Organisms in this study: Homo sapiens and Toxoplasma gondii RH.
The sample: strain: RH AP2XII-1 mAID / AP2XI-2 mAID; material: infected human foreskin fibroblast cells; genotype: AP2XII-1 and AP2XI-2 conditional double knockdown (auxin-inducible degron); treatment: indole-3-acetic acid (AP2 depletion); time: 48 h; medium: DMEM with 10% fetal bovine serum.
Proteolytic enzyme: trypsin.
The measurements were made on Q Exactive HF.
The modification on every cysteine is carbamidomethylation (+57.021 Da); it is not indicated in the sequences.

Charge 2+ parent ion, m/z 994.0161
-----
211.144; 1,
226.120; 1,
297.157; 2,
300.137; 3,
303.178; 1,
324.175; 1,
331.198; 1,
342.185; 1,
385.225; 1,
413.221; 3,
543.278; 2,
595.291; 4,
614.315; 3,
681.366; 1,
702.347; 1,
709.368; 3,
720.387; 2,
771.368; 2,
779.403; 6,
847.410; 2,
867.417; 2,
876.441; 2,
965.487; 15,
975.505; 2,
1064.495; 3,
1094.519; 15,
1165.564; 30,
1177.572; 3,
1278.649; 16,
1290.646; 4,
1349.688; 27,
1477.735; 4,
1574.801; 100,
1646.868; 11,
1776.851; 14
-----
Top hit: LPMAPQALAEWAIYEQR - 99%
Formula: C91H139N23O25S
Mass error: +7.2 ppm
Bonds covered: 12 of 16
Taxon: Toxoplasma gondii
Order taken from the database: L1-P2, A12-I13, Y14-E15, Q16-R17
Peak labels:
* 211.144 = b2
* 226.120 = int. PQ
* 297.157 = int. APQ
* 300.137 = int. PMA
* 303.178 = y2
* 324.175 = b3-H2O
* 342.185 = b3
* 385.225 = a4
* 413.221 = b4
* 595.291 = y4
* 709.368 = b7
* 779.403 = y6
* 965.487 = y7
* 1094.519 = y8
* 1165.564 = y9
* 1278.649 = y10
* 1349.688 = y11
* 1477.735 = y12
* 1574.801 = y13
* 1776.851 = y15